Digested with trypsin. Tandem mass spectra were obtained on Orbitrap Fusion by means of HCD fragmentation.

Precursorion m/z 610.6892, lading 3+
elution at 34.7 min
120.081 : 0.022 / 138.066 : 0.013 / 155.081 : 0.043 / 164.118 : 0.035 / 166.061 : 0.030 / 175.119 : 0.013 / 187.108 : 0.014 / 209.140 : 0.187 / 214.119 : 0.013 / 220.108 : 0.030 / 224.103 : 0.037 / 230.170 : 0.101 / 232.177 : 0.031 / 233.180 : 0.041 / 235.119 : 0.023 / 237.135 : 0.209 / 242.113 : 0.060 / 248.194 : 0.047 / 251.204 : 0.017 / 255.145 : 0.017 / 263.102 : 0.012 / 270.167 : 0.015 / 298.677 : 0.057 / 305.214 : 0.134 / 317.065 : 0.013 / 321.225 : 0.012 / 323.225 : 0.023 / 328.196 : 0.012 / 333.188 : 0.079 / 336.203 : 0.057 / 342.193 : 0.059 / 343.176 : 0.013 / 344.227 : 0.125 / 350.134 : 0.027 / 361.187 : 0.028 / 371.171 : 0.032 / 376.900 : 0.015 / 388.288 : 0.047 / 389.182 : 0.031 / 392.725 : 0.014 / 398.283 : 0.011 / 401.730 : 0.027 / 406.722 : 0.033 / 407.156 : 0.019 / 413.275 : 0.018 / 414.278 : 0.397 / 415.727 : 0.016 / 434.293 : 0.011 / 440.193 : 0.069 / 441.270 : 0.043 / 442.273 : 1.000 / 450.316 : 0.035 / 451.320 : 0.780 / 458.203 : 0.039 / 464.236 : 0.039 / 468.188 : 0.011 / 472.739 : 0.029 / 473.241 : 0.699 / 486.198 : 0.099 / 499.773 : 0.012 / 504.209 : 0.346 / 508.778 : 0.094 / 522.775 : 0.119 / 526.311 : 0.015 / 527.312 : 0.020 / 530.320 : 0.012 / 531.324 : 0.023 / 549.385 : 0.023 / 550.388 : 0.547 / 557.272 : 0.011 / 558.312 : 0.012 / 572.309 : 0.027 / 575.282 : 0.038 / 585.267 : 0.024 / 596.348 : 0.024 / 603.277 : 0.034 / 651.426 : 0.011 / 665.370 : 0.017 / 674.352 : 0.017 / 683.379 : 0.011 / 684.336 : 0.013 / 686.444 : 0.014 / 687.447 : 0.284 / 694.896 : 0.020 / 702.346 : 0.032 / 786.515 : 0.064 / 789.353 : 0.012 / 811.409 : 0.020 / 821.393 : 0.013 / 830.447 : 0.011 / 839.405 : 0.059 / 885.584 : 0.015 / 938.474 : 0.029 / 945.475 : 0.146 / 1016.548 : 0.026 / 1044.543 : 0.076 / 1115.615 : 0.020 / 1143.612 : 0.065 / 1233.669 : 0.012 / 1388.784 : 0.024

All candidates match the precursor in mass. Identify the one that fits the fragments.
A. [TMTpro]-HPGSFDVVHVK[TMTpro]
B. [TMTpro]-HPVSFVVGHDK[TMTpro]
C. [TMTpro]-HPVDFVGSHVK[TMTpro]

Best fit: A

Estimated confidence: 0.99
Labelled peaks:
120.081: F immonium
155.081: internal PG
209.140: internal VH-CO
224.103: internal PGS-H2O
237.135: internal VH
242.113: internal PGS
263.102: internal FD
270.167: b2^2
298.677: b3^2
305.214: tag ion
333.188: b4-H2O^2
336.203: internal VVH
342.193: b4^2
344.227: y3^2
350.134: internal SFD
389.182: internal PGSF
406.722: b5-H2O^2
407.156: internal GSFD
414.278: a1
415.727: b5^2
434.293: y1-NH3
442.273: b1
451.320: y1
464.236: b6-H2O^2
473.241: b6^2
504.209: internal PGSFD
522.775: b7^2
550.388: y2
572.309: b8^2
596.348: b3
603.277: internal PGSFDV
665.370: b4-H2O
683.379: b4
687.447: y3
694.896: y10^2
786.515: y4
830.447: b5
885.584: y5
945.475: b6
1016.548: a7
1044.543: b7
1115.615: a8
1143.612: b8
1388.784: y10